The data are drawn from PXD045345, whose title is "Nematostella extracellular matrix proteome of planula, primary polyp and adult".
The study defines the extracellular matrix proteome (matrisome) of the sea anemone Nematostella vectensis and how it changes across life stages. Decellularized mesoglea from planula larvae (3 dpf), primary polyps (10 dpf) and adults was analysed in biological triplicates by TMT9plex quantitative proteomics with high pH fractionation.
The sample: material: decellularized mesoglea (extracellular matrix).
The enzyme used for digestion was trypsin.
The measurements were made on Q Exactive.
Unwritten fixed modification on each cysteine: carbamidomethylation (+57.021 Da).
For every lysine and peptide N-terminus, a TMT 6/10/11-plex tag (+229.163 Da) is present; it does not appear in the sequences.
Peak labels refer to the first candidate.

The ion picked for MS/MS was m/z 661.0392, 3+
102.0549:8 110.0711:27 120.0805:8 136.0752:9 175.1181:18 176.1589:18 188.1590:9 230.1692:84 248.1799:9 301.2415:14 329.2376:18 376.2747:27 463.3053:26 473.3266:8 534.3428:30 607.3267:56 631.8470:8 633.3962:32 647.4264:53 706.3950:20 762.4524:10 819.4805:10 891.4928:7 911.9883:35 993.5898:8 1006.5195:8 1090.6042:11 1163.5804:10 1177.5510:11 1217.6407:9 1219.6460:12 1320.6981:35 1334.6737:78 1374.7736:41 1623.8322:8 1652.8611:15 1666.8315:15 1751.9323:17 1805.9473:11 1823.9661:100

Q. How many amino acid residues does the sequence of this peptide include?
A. Its length is 13 residues.

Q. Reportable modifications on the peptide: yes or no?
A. No reportable modification.

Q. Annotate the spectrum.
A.
376.2747	y(1)+ +K
463.3053	y(2)+ +S
534.3428	y(3)+ +A
647.4264	y(4)+ +I
762.4524	y(5)+ +D
891.4928	y(6)+ +E
1006.5195	y(7)+ +D
1374.7736	y(10)+ +VIR
1652.8611	y(12)+ +YD
329.2376	b(1)+ +V
607.3267	b(3)+ +YD
706.3950	b(4)+ +V
819.4805	b(5)+ +I
1090.6042	b(7)+ +RD
1219.6460	b(8)+ +E
1334.6737	b(9)+ +D
301.2415	a(1)+
102.0549	imm E
136.0752	imm Y
230.1692	tag ion

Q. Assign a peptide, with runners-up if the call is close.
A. VYDVIRDEDIASK (prob. 99%)

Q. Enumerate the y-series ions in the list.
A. y1, y2, y3, y4, y5, y6, y7, y10 and y12.

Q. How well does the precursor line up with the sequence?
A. Theory gives m/z 661.0384; the error is then +1.2 ppm.